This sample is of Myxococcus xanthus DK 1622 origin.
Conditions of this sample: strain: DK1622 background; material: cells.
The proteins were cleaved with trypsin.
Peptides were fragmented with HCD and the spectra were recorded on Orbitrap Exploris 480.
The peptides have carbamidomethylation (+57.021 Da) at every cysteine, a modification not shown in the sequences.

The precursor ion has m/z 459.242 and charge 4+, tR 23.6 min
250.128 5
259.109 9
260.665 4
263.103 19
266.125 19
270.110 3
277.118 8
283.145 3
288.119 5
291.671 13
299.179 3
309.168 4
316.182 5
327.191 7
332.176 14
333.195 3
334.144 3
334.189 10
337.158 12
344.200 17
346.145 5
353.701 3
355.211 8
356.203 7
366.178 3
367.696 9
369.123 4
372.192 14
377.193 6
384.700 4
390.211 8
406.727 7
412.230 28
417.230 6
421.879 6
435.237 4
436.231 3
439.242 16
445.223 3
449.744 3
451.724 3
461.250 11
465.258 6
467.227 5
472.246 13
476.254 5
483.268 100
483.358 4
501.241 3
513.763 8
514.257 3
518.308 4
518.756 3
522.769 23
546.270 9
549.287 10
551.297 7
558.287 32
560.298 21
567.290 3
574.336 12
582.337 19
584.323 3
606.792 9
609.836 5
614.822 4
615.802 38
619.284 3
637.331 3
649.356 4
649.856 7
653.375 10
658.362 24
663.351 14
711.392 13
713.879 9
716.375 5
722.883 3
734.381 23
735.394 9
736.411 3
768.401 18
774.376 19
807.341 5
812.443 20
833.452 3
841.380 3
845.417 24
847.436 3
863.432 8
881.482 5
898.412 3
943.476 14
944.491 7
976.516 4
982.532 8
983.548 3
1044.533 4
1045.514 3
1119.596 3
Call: EFIEPVHTLDAVAGHAK [firm, 99%]
Elemental formula: C83H128N22O25
Calculated mass: 1832.9421 Da
Bonds covered: 13 of 16
From protein: Uncharacterized AAA domain-containing protein ycf46 (MXAN_5695, Q1D0J0)
Protein positions: 289-305
Protein's organism: Myxococcus xanthus
Termini: one end was not made by the enzyme
Order taken from the database: E1-F2, H15-K17
Matched peaks: y3 +HAK (355.211) | y4 +G (412.230) | y5 +A (483.268) | y6 +V (582.337) | y6²⁺ (291.671) | y7 +A (653.375) | y7²⁺ (327.191) | y8 +D (768.401) | y8²⁺ (384.700) | y9 +L (881.482) | y10 +T (982.532) | y11 +H (1119.596) | y11²⁺ (560.298) | y12²⁺ +V (609.836) | y13²⁺ +P (658.362) | y13³⁺ (439.242) | y14²⁺ +E (722.883) | b2 +EF (277.118) | y11-H2O²⁺ (551.297) | y13-H2O²⁺ (649.356) | y14-H2O²⁺ (713.879) | b2-H2O (259.109) | b3-H2O (372.192) | b4-H2O (501.241) | AGH internal (266.125) | PVH internal (334.189) | PVHT internal (435.237) | HTLD internal (467.227) | PVHTLD internal (663.351)